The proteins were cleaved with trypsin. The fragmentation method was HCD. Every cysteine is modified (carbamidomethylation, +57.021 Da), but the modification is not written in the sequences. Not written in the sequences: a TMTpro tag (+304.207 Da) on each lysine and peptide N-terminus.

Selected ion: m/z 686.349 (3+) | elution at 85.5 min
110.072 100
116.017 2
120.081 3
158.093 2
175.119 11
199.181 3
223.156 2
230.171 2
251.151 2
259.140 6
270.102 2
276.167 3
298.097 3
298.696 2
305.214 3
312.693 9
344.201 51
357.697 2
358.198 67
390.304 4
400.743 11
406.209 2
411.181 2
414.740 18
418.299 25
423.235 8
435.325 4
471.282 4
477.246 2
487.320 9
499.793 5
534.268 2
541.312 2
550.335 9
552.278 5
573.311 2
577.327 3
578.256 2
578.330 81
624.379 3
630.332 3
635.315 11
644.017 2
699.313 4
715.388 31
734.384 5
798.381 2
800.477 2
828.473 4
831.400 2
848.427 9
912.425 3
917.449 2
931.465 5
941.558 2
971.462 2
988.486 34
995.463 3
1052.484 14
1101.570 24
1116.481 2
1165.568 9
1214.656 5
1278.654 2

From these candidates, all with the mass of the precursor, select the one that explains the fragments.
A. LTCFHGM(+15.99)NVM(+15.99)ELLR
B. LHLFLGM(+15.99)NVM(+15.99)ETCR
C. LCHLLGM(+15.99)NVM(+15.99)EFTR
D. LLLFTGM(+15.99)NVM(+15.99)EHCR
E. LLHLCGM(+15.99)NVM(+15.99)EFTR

The answer is C.

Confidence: very strong, 99%
Peak labels: 110.072 Imm-H; 578.330 b2; 358.198 b3^2; 715.388 b3; 418.299 b1; 414.740 b4^2; 1052.484 y9-64; 635.315 y5-64; 175.119 y1; 1165.568 y10-64; 848.427 y7-64; 550.335 a2; 423.235 y3; 259.140 y2-17; 499.793 b6^2; 734.384 y6-64; 552.278 y4; 390.304 a1; 828.473 b4; 471.282 b5^2; 699.313 y5; 912.425 y7; 305.214 cleaved tag; 298.097 int(CH); 630.332 b8^2; 276.167 y2; 120.081 Imm-F; 995.463 y8-64; 534.268 y4-18; 573.311 b7^2; 270.102 int(CH-28); 411.181 int(CHL); 251.151 int(HL); 158.093 y1-17; 223.156 int(HL-28); 1116.481 y9; 941.558 b5; 406.209 y3-17; 800.477 a4; 798.381 y6; 1278.654 y11-64